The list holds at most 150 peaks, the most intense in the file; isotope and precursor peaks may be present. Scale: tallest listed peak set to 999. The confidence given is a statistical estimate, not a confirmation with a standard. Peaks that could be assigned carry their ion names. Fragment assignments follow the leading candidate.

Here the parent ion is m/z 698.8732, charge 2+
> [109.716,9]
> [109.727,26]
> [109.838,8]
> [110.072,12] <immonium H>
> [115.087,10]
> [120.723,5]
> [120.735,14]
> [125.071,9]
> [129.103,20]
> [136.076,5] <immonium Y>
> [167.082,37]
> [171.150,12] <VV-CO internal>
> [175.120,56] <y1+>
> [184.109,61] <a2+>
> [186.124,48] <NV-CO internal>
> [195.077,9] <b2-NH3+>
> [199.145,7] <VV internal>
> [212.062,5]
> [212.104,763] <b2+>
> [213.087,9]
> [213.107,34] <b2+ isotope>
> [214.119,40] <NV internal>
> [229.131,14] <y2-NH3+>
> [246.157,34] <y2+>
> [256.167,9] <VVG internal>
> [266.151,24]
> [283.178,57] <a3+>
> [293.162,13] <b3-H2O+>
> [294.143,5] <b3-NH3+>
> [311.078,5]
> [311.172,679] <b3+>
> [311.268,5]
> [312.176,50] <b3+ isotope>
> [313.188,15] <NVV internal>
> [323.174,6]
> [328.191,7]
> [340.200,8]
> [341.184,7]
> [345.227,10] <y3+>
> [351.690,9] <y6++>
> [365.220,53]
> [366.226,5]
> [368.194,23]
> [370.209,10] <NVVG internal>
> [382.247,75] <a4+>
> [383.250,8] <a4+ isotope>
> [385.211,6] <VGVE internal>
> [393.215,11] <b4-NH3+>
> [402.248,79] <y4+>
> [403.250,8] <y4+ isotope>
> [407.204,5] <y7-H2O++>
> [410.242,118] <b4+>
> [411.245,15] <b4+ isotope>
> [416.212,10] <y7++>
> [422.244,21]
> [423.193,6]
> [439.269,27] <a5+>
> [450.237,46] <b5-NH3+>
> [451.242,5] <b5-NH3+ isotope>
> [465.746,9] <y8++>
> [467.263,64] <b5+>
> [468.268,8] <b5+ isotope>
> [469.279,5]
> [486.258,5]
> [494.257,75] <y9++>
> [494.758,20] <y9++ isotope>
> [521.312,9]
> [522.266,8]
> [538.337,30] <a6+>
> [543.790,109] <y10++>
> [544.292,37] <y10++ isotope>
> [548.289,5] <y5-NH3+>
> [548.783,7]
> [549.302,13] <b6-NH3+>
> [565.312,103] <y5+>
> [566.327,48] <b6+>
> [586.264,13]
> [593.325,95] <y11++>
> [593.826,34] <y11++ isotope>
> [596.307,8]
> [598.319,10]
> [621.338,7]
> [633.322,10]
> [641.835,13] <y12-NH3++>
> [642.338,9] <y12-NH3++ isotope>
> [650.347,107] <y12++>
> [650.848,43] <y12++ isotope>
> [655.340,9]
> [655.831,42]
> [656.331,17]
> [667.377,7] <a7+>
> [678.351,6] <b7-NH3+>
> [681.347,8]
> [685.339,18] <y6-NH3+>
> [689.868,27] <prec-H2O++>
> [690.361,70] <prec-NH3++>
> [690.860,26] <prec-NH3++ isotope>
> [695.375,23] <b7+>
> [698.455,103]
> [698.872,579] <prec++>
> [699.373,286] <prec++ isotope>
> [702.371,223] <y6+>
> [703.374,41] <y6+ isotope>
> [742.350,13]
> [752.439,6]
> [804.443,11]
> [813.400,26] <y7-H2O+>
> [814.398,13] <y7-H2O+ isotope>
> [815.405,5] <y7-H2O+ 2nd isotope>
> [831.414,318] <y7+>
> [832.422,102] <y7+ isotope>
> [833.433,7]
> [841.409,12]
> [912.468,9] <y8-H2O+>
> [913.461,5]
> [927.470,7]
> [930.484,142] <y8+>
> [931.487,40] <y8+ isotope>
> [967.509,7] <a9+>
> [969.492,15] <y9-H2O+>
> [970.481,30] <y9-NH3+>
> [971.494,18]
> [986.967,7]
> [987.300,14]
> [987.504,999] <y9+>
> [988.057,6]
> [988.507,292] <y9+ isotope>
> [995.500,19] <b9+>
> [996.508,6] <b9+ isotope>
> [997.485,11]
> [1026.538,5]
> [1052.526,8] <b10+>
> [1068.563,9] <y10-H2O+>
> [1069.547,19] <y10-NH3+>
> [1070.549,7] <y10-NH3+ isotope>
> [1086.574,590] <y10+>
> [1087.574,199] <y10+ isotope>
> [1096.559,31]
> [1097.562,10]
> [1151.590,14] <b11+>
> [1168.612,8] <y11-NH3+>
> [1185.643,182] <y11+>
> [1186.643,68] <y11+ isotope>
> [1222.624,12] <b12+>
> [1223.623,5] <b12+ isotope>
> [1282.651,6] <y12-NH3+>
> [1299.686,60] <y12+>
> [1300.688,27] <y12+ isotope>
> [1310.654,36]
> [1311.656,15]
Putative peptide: PNVVGVEHYGVAR
Probability correct: 99%
PTMs: none | Elemental formula: C62H97N19O18 | Calculated monoisotopic mass: 1395.7259 Da | Precursor error: +4.3 ppm | Explained intensity: 91% | Bond coverage: 12 of 12 | Precursor neutral mass: 1395.732 Da | Stretches of unproven order: none

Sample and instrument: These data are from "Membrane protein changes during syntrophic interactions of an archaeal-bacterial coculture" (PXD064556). The study's record names Nitratidesulfovibrio vulgaris str. Hildenborough and Methanococcus maripaludis S2. Sample conditions: material: whole cells; medium: CCMA medium, anaerobic, 37 °C; time: stationary phase. The peptides result from digestion with trypsin. Acquisition details: instrument Orbitrap Exploris 480, fragmentation HCD.